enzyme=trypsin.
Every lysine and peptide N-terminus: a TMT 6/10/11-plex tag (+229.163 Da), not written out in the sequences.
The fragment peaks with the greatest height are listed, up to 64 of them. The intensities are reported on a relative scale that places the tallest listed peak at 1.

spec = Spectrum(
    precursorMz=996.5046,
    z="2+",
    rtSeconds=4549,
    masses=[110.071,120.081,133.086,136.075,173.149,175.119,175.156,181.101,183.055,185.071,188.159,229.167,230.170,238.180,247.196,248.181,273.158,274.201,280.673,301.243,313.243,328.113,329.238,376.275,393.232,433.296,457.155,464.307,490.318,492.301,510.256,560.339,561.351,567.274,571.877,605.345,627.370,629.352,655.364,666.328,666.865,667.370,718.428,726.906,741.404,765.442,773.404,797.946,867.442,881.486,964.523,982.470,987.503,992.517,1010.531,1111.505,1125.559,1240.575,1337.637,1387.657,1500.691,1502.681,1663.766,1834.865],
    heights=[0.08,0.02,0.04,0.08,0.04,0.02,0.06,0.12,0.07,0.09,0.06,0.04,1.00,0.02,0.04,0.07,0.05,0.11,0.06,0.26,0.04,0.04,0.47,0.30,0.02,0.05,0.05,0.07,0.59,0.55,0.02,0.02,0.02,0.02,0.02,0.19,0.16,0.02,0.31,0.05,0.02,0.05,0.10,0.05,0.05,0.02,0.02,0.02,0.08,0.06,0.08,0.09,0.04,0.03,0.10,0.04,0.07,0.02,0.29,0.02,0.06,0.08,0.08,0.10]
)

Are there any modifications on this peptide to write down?
None.

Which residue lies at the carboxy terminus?
Lysine, symbol K.

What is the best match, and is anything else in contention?
VYYPDDEYIDGGK (secure)

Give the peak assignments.
y1 (376.275), y2 (433.296), y3 (490.318), y4 (605.345), y5 (718.428), y6 (881.486), y7 (1010.531), y8 (1125.559), y9 (1240.575), y10 (1337.637), y11 (1500.691), y12 (1663.766), b1 (329.238), b2 (492.301), b3 (655.364), b5 (867.442), b6 (982.470), b7 (1111.505), b9 (1387.657), b10 (1502.681), y7-H2O (992.517), a1 (301.243), a2 (464.307), a3 (627.370), precursor-H2O++ (987.503), PDD internal (328.113), PDDE internal (457.155), Y immonium (136.075), tag ion (230.170)

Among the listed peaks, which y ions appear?
y1, y2, y3, y4, y5, y6, y7, y8, y9, y10, y11 and y12.

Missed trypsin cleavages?
No, none.

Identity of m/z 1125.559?
The identity of the m/z 1125.559 peak is y8: the last 8 residues (DEYIDGGK), charge 1+.

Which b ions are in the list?
b1, b2, b3, b5, b6, b7, b9 and b10.